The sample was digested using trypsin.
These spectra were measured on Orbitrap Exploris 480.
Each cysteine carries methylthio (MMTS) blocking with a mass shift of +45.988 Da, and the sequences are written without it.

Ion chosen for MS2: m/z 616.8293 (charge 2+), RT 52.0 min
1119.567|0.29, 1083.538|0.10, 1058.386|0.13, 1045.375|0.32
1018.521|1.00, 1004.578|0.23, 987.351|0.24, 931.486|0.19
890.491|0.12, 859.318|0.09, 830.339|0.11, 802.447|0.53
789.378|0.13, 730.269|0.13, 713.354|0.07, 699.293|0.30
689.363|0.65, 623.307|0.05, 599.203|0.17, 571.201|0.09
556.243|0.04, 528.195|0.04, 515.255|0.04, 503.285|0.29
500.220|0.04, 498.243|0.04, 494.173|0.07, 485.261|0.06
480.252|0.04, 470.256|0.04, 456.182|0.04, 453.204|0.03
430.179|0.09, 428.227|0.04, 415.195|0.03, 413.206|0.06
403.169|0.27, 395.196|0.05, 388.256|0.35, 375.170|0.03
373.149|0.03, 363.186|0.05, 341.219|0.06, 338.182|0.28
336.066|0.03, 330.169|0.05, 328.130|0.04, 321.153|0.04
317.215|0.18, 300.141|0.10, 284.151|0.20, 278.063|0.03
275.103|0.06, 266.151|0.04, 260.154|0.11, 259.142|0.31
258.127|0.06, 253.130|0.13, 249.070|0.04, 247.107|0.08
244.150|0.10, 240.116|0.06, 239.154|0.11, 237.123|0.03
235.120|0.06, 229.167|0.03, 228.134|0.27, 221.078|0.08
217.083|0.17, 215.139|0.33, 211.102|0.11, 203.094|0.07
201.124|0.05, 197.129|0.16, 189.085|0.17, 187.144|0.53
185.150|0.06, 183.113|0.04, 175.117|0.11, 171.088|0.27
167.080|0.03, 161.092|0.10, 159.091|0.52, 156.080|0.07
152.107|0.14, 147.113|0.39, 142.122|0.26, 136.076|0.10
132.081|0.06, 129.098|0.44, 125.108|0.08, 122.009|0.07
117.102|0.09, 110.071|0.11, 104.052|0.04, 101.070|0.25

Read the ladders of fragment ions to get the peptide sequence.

The precursor is at m/z 616.8293, its charge is 2+, and its neutral mass is 1231.644 Da.

y series, C-terminal residue first, counted from water plus a proton (19.018):
y1 147.113: +128.095 = K
y3 317.215: +170.102 = a gap that could be A + V, or G + L/I
y4 388.256: +71.041 = A
y5 503.285: +115.029 = D
y6 689.363: +186.078 = W
y7 802.447: +113.084 = L/I
y8 931.486: +129.039 = E
y9 1018.521: +87.035 = S
y10 1119.567: +101.046 = T
Delta (MH+ - last y): 113.08 = L/I

Reading, N- to C-terminus: LTSELWDA<170.102>K (unresolved stretches are given as masses). Mass does not tell L from I, so L stands for either.

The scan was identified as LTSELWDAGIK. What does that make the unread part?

The gap of 170.102 is GI, calculated 170.106.
Calculated mass 1231.645 Da; observed 1231.644 Da.

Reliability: very high, 99%
Fragment assignments:
147.11 → y1
317.22 → y3
388.26 → y4
503.29 → y5
689.36 → y6
802.45 → y7
931.49 → y8
1018.52 → y9
1119.57 → y10
215.14 → b2
197.13 → b2-H2O
413.21 → b4-H2O
187.14 → a2
330.17 → SEL internal
373.15 → WDA internal
415.20 → LWD internal
159.09 → W immonium